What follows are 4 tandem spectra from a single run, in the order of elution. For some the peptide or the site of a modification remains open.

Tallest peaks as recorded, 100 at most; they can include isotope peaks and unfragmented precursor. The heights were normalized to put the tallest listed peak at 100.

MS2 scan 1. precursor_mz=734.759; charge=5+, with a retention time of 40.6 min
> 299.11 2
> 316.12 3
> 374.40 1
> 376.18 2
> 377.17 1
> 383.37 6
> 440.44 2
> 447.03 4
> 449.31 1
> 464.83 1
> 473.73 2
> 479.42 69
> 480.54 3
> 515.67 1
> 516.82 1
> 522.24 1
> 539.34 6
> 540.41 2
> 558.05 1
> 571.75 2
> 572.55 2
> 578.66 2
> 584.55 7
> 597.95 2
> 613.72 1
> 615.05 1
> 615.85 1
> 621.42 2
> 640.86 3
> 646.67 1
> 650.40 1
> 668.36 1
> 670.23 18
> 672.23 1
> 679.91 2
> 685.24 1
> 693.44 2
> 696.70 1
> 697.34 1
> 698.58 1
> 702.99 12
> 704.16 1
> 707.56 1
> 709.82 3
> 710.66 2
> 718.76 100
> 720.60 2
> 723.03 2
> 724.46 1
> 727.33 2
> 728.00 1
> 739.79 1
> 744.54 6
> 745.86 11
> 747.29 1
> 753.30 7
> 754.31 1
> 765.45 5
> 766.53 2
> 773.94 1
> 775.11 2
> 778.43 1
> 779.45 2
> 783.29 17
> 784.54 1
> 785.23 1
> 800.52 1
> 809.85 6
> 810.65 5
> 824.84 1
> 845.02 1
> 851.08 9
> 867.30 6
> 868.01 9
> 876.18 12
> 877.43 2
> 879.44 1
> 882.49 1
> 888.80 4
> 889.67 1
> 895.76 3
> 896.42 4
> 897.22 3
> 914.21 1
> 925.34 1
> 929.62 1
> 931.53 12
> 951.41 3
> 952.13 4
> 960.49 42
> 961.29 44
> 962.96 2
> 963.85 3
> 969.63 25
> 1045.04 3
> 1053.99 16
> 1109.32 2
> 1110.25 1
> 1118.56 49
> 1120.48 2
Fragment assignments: nothing assigned
Match: none found

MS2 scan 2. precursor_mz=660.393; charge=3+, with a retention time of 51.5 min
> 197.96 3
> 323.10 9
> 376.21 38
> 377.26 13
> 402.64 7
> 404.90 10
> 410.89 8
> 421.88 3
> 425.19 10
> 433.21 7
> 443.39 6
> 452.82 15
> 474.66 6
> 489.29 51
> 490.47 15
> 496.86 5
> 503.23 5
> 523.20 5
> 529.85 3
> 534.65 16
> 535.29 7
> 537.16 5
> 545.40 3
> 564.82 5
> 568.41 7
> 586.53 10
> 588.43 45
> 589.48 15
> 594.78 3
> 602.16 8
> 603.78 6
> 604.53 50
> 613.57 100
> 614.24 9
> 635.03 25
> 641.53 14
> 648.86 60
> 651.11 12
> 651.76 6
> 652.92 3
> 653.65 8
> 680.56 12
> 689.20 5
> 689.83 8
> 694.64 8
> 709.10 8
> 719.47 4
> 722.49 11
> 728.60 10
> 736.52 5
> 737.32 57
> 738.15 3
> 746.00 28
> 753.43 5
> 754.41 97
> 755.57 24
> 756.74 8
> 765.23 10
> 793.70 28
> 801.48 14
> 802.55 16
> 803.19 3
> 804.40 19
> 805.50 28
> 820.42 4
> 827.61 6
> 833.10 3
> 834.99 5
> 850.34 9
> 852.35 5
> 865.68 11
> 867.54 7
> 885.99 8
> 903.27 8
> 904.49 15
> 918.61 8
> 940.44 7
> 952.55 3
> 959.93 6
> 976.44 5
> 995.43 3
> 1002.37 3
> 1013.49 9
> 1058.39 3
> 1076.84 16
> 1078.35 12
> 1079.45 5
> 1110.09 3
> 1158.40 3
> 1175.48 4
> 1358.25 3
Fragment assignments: 376.21 y1, 489.29 y2, 804.40 y5, 564.82 y8^2, 613.57 y9^2, 754.41 b4, 588.43 b8^2, 746.00 b11^2, 802.55 b12^2, 604.53 y9-H2O^2, 529.85 b7-H2O^2, 680.56 b10-H2O^2, 490.47 y2 iso1, 755.57 b4 iso1
Match: [TMT6plex]-FYLTPPQVN[Deamidated]SILK[TMT6plex]
Posterior probability: 95%
Protein: [Pyruvate dehydrogenase [acetyl-transferring]]-phosphatase 1, mitochondrial (PDP1, Q9P0J1); Residues: 78-90

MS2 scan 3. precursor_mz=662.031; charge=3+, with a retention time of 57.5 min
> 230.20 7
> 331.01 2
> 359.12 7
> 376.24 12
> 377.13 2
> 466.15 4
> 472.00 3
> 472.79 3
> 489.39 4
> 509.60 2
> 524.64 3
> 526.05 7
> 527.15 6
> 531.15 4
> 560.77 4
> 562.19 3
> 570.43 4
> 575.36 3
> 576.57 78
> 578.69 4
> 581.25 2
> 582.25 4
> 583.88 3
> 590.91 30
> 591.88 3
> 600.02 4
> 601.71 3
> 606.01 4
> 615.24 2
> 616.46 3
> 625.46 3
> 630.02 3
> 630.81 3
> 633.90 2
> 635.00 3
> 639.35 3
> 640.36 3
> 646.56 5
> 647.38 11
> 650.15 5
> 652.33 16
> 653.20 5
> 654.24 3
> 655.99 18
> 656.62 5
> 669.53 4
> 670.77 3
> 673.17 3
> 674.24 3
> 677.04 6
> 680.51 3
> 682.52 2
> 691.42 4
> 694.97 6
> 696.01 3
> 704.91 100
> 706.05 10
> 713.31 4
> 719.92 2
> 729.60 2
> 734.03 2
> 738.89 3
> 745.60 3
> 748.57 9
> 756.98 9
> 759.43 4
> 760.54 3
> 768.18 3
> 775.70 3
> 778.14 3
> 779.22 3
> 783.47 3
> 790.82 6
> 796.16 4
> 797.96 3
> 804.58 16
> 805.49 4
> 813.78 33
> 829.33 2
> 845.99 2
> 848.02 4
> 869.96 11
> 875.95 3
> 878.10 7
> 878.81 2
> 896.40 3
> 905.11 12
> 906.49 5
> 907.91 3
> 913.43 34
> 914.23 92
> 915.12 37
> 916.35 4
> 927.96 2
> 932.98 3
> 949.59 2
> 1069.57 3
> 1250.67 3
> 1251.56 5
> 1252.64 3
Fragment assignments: 376.24 y1, 489.39 y2, 576.57 y3, 691.42 y4, 1069.57 y7, 756.98 y11^2, 813.78 y12^2, 616.46 b4, 590.91 b8^2, 647.38 b9^2, 704.91 b10^2, 748.57 b11^2, 804.58 y5 or y12-H2O^2, 655.99 precursor-H2O^3, 377.13 y1 iso1
Match: [TMT6plex]-EISGLWNELDSLK[TMT6plex], carrying a sodium ion in place of a proton (+21.982 Da) at an undetermined site
Posterior probability: 90%
Protein: Kinectin (KTN1, Q86UP2); Residues: 1007-1019

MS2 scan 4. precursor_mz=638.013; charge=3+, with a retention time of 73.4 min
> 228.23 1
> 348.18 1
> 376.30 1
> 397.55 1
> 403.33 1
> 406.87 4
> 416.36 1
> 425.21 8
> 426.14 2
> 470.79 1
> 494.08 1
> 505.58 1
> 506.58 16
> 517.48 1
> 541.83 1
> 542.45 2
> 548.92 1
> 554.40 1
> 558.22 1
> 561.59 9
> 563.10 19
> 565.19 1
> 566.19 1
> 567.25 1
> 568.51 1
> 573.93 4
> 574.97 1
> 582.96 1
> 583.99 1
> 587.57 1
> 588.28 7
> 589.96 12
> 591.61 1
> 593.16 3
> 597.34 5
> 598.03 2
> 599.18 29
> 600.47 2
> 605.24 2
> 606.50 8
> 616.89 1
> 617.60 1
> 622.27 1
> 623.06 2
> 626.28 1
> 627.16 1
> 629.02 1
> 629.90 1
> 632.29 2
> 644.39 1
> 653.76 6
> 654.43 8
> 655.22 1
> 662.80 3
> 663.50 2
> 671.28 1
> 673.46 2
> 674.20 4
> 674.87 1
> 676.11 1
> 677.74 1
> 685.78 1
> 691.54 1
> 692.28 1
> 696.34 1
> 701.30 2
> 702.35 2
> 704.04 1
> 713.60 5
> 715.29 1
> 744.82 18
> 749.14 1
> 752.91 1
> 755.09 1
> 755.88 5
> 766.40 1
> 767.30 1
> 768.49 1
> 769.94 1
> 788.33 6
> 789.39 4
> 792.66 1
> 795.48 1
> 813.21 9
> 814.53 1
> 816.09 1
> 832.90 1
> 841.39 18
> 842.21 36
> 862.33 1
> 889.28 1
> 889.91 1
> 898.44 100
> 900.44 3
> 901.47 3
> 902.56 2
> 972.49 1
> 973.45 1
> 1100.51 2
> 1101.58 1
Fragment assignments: 425.21 y4, 588.28 y5, 701.30 y6, 788.33 y7, 713.60 b5, 506.58 b8^2, 563.10 b9^2, 606.50 b10^2, 662.80 b11^2, 744.82 b12^2, 813.21 b13^2, 841.39 b14^2, 898.44 b15^2, 597.34 b10-H2O^2, 426.14 y4 iso1, 789.39 y7 iso1
Match: [TMT6plex]-ADPSIVQALSLYDGLV plus a sodium ion in place of a proton (+21.982 Da), site not determined
Posterior probability: 40%

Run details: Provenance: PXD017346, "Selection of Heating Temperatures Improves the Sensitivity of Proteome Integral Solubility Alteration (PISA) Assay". Biological source: Homo sapiens. The study evaluates how the choice of heating temperatures affects the sensitivity of the proteome integral solubility alteration (PISA) thermal shift assay. Human cell line lysate was treated with a ligand (here 10 mM NAD) or control, heated at selected temperatures (52 and 54 °C), and the soluble fractions were compared by TMT-based quantitative proteomics. Proteolytic enzyme: trypsin. The peptide ions were fragmented by CID; the mass spectrometer was Orbitrap Fusion. MS2 resolution: low (0.5 m/z tolerance).